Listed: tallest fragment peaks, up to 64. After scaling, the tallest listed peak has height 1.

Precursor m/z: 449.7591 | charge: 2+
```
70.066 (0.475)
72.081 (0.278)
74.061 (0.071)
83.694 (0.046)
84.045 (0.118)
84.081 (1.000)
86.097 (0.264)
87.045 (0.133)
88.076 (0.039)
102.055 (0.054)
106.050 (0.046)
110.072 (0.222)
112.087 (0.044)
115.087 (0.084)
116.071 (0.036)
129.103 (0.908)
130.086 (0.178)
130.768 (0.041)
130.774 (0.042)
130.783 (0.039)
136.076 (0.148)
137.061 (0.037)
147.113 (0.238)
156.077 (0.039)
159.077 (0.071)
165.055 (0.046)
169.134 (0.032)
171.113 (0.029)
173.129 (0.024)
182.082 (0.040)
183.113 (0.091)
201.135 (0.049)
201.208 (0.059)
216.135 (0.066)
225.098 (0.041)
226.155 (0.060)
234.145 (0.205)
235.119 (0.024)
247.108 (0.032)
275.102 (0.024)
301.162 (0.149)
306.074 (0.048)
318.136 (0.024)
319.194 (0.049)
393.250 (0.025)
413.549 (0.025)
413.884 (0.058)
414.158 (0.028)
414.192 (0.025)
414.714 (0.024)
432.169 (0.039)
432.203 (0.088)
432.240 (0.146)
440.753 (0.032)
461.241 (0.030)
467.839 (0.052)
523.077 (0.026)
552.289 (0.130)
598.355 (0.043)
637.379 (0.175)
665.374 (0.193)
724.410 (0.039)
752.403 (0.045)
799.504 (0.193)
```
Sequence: GSRPPGLSK [0.99]
Mods: none
Chemical formula: C38H67N13O12
Error: +0.5 ppm
Matched intensity: 58%
Bonds covered: 4 of 8
Protein match: MAX gene-associated protein (MGA, Q8IWI9)
Position in protein: 982-990
Neutral mass: 897.504 Da
Order not shown by the fragments: G1-R3, P4-G6
Annotated peaks: {"70.066": "Imm-P", "84.081": "Imm-K-NH3", "86.097": "Imm-L/I", "112.087": "Imm-R-NH3", "129.103": "y1-H2O", "130.086": "y1-NH3", "147.113": "y1", "216.135": "y2-H2O", "234.145": "y2", "301.162": "b3", "440.753": "p-H2O²⁺", "552.289": "b6", "598.355": "y6", "637.379": "a7", "665.374": "b7", "724.410": "a8", "752.403": "b8"}

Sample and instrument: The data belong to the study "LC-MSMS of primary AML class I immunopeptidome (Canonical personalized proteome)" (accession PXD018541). Sample: Homo sapiens. Sample conditions: material: leukemic blasts; clinical group: acute myeloid leukemia; extract: MHC class I peptides. No protease step here; the peptides were measured undigested. Measured on Q Exactive HF.